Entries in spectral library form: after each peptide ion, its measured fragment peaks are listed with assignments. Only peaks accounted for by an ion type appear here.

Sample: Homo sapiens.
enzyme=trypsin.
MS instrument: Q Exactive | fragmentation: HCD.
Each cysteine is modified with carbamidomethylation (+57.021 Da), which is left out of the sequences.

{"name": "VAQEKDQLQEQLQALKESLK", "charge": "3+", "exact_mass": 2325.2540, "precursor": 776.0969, "mz": [1029.63, 916.55, 912.47, 899.52, 799.39, 788.48, 717.44, 649.32, 604.37, 476.27, 347.23, 299.17, 270.14, 171.11, 147.11, 143.12, 130.09, 129.10, 102.05, 101.07], "intensity": [22, 24, 18, 16, 14, 37, 19, 16, 16, 15, 16, 19, 18, 28, 36, 33, 22, 52, 13, 100], "ion": ["y9", "y8", "b8", "y8-NH3", "b7", "y7", "y6", "b11 2+", "y5", "y4", "y3", "b3", "b5-NH3 2+", "b2", "y1", "a2", "y1-NH3", "y1-H2O", "immonium E", "immonium Q"]}
Certainty: 90%

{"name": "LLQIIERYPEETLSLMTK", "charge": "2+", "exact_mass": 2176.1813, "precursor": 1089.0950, "mz": [1930.03, 1799.00, 1771.00, 1685.90, 1667.88, 1598.87, 1596.78, 1485.78, 1467.75, 1384.74, 1311.64, 1255.70, 1148.58, 1080.59, 1080.10, 1029.61, 866.54, 843.46, 834.45, 793.45, 790.94, 743.40, 692.88, 692.40, 581.40, 579.32, 492.29, 468.32, 379.20, 361.19, 356.15, 355.23, 248.16, 242.15, 233.09, 230.15, 227.18, 201.12, 199.18, 147.11, 136.08, 130.09, 129.10, 104.05, 101.07], "intensity": [14, 20, 14, 17, 8, 15, 8, 14, 10, 20, 8, 16, 11, 36, 18, 44, 28, 13, 18, 9, 7, 19, 10, 9, 10, 40, 32, 31, 66, 8, 11, 80, 100, 22, 11, 23, 23, 12, 27, 52, 13, 24, 45, 10, 38], "ion": ["b16", "b15", "a15", "b14", "b14-H2O", "b13", "y13", "b12", "y12", "b11", "y11", "b10", "y10", "parent-NH3 2+", "parent-H2O 2+", "b8", "b7", "b14 2+", "b14-H2O 2+", "y7", "b13-H2O 2+", "b12 2+", "b11 2+", "y6", "b5", "y5", "y4", "b4", "y3", "y3-H2O", "int(PEE)", "b3", "y2", "int(LQ)", "int(MT)", "y2-H2O", "b2", "int(LS)", "a2", "y1", "immonium Y", "y1-NH3", "y1-H2O", "immonium M", "immonium Q"]}
Certainty: 99%